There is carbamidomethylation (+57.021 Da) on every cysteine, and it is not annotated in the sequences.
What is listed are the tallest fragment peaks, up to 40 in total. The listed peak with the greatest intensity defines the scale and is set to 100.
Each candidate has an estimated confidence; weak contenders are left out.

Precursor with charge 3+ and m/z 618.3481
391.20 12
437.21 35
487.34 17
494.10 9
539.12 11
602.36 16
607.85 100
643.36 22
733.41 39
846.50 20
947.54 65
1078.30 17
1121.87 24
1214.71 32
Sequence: EPLDIAPGITLMDALKR
P(correct): 90%
Formula: C82H141N21O25S
Monoisotopic mass: 1852.0128 Da
Precursor error: +5.2 ppm
Backbone bonds with an ion: 7 of 16
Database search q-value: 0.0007
Peak annotations:
  437.21 b4-H2O
  487.34 y4
  602.36 y5
  607.85 y11^2
  643.36 y12^2
  733.41 y6
  846.50 y7
  947.54 y8
  1214.71 y11

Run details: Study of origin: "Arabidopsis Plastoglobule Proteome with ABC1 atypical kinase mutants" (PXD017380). The biological material was derived from Arabidopsis thaliana. Digestion: trypsin. The experiment used Q Exactive as its mass spectrometer.